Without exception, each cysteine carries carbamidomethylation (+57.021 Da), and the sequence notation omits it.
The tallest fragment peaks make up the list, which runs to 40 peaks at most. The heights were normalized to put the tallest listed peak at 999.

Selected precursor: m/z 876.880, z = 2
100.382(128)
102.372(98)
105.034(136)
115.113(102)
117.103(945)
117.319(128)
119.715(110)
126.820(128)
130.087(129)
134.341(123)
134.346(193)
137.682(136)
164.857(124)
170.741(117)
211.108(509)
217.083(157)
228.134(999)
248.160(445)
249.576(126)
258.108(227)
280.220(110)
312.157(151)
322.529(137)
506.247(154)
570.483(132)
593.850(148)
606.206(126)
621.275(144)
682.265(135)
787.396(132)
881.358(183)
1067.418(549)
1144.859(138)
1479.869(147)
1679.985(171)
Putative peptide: VQESLEGEEMDEETK (0.90)
Mods: none | Matched intensity: 46% | Bond coverage: 6 of 14 | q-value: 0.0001 | Measured neutral mass: 1751.745 Da
Marked peaks:
y2	248.160
y4	506.247
y5	621.275
y7	881.358
y9	1067.418
b2	228.134
y1-17	130.087
b2-17	211.108
internal ES	217.083
internal QE	258.108

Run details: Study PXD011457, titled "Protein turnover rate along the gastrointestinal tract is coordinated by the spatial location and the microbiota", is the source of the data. The sample material stems from Mus musculus. Recorded for this sample: fraction: SAX fraction pH 3. Protease: trypsin. The peptide ions were fragmented by HCD.